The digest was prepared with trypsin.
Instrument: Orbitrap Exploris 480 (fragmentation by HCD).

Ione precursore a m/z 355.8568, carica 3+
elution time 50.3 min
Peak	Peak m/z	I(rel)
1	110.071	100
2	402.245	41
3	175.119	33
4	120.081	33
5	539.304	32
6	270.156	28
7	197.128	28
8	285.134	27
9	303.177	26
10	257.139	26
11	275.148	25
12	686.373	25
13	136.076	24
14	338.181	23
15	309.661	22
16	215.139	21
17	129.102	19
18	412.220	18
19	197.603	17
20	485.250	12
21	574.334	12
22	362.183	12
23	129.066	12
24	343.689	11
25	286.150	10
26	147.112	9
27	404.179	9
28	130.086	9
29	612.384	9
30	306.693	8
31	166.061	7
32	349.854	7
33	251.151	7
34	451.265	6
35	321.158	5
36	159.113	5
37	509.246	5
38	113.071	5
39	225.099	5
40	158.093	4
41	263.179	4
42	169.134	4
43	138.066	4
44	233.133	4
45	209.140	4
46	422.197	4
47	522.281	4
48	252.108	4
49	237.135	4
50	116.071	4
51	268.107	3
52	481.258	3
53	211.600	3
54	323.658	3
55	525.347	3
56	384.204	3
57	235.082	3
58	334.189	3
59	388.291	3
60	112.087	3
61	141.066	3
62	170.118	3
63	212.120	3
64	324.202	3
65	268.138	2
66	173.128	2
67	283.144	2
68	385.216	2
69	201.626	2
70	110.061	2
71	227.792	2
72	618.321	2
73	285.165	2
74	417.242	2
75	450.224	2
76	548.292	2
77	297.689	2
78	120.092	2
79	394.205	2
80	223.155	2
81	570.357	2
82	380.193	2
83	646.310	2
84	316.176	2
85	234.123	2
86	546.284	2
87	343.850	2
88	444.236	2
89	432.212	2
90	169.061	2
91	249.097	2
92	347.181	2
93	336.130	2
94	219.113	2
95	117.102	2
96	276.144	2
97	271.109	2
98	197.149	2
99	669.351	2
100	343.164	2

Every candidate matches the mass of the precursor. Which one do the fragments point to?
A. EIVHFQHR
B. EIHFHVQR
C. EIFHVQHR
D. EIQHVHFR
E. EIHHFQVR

Option: B; peptide: EIHFHVQR. b and y ions that find a matching peak: 2 for A, 10 for B, 4 for C, 2 for D and 7 for E.

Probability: 99%
Explained peaks:
- 110.071: H immonium
- 402.245: y(3)
- 175.119: y(1)
- 120.081: F immonium
- 539.304: y(4)
- 270.156: y(4)++
- 285.134: int HF
- 303.177: y(2)
- 257.139: int HF-CO
- 275.148: y(6)+++
- 686.373: y(5)
- 215.139: a(2)
- 412.220: y(6)++
- 362.183: b(3)-H2O
- 343.689: y(5)++
- 286.150: y(2)-NH3
- 349.854: precursor-H2O+++
- 251.151: int IH
- 509.246: b(4)-H2O
- 158.093: y(1)-NH3
- 209.140: int HV-CO
- 522.281: y(4)-NH3
- 237.135: int HV
- 323.658: b(5)-H2O++
- 384.204: int FHV
- 112.087: R-NH3 immonium
- 385.216: y(3)-NH3
- 201.626: y(3)++
- 285.165: y(2)-H2O
- 223.155: int IH-CO
- 380.193: b(3)
- 646.310: b(5)-H2O
- 669.351: y(5)-NH3